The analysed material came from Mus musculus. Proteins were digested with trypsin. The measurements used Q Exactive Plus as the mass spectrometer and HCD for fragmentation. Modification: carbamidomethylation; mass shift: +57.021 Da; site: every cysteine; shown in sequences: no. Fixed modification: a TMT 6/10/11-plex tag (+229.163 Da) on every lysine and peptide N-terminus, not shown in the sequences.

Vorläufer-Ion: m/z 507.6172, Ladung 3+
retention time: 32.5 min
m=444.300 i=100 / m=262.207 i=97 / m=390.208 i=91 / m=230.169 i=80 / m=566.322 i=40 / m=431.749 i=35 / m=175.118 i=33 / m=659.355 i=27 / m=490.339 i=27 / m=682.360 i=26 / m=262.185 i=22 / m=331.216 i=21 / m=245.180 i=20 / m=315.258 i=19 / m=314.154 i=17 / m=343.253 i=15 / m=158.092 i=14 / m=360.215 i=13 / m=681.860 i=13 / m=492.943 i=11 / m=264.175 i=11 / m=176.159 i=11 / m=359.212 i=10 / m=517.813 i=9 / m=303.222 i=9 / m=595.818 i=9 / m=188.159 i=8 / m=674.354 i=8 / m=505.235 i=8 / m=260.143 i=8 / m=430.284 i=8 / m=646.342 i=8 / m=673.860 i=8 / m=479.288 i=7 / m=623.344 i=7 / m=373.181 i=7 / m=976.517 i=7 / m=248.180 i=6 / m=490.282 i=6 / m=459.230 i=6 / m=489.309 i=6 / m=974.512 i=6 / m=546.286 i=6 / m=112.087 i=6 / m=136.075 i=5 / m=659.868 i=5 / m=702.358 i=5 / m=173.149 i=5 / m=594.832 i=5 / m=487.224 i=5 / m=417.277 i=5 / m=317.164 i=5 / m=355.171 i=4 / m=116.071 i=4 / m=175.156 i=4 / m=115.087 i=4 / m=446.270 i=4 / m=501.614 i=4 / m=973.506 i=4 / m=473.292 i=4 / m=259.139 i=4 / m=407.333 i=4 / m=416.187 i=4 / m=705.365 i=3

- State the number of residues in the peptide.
  It has 11 residues.

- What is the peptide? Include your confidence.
  - TVGGDKN[+0.9840]GGTR, 99%

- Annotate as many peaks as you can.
  390.208 is y(4), 230.169 is tag ion, 566.322 is b(7)^2+, 431.749 is y(6)^2+, 175.118 is y(1), 659.355 is b(5), 331.216 is b(1), 158.092 is y(1)-NH3, 303.222 is a(1), 595.818 is y(10)^2+, 505.235 is y(5), 430.284 is b(2), 623.344 is b(9)^2+, 373.181 is y(4)-NH3, 546.286 is y(9)^2+, 112.087 is immonium R-NH3, 594.832 is b(8)^2+, 487.224 is y(5)-H2O, 501.614 is p-H2O^3+, 259.139 is y(2)-NH3

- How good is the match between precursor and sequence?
  From the calculated m/z, 507.6193, an error of -4.1 ppm follows.

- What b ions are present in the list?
  b1, b2, b5, b7, b8 and b9.

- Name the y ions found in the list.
  y1, y4, y5, y6, y9 and y10.